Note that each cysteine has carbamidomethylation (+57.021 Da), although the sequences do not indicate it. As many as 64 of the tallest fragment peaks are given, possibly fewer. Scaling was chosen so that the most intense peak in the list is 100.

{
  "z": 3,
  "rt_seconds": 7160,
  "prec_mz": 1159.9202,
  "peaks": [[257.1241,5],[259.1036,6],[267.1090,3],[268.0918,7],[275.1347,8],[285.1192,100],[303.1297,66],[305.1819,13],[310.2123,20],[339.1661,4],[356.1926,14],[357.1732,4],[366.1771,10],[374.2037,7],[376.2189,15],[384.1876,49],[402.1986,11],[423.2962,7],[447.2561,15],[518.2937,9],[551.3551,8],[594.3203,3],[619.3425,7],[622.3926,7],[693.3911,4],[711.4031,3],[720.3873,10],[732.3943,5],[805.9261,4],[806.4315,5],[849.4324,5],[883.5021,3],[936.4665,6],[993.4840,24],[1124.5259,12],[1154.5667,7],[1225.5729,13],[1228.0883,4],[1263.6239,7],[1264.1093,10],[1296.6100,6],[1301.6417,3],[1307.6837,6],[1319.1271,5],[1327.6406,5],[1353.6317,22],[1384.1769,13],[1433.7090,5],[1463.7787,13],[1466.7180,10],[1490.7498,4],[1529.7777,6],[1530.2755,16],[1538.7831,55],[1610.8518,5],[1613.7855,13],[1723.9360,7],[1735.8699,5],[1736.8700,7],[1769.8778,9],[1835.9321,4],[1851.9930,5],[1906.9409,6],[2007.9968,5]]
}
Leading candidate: SNTVPLVLQAFNWTHGVFLGATMGSETTAAATGK
Conf.: very high
Alternatives: -
Formula: C155H241N41O48S | Calculated monoisotopic mass: 3476.7398 Da | Precursor error: -0.3 ppm | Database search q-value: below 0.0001 | Taxon: Myxococcus xanthus | Observed mass: 3476.739 Da
Annotated peaks: 275.1347 a3 | 285.1192 b3-H2O | 303.1297 b3 | 305.1819 y3 | 310.2123 VPL internal | 374.2037 a4 | 376.2189 y4 | 384.1876 b4-H2O | 402.1986 b4 | 423.2962 PLVL internal | 447.2561 y5 | 518.2937 y6 | 551.3551 PLVLQ internal | 594.3203 b6-H2O | 619.3425 y7 | 622.3926 PLVLQA internal | 693.3911 b7-H2O | 711.4031 b7 | 720.3873 y8 | 849.4324 y9 | 936.4665 y10 | 993.4840 y11 | 1124.5259 y12 | 1225.5729 y13 | 1228.0883 y24²⁺ | 1296.6100 y14 | 1319.1271 y26-NH3²⁺ | 1327.6406 y26²⁺ | 1353.6317 y15 | 1384.1769 y27²⁺ | 1433.7090 y28²⁺ | 1466.7180 y16 | 1529.7777 y30-H2O²⁺ | 1530.2755 y30-NH3²⁺ | 1538.7831 y30²⁺ | 1613.7855 y17 | 1769.8778 y19 | 1906.9409 y20 | 2007.9968 y21

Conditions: Sample source (organism): Myxococcus xanthus DK 1622. The sample: strain: DK1622 derivative. Digestion protease: trypsin. Which instrument? Q Exactive.